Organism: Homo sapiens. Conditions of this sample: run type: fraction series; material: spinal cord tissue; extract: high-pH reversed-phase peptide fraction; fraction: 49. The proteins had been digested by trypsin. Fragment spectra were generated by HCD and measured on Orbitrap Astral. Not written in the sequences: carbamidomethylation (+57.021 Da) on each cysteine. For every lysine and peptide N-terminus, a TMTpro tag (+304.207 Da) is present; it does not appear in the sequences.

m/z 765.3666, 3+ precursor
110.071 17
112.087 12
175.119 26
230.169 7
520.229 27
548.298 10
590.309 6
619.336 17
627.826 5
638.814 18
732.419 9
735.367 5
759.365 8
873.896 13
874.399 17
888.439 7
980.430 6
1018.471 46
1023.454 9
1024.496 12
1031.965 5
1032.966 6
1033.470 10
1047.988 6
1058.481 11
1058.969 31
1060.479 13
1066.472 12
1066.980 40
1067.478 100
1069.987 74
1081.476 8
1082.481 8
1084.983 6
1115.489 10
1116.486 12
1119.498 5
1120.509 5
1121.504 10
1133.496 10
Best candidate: NEAIQAAHDAVAQEGQCR plus a sodium ion in place of a proton (+21.982 Da), site not determined (40%)
Neutral mass: 2293.078 Da
Peak annotations: 175.119 [y1], 520.229 [y4], 1018.471 [y9], 873.896 [y16²⁺], 548.298 [b2], 619.336 [b3], 732.419 [b4], 638.814 [b9²⁺], 1060.479 [b17²⁺], 759.365 [precursor-H2O³⁺], 110.071 [immonium H], 112.087 [immonium R-NH3], 874.399 [y16²⁺ iso1]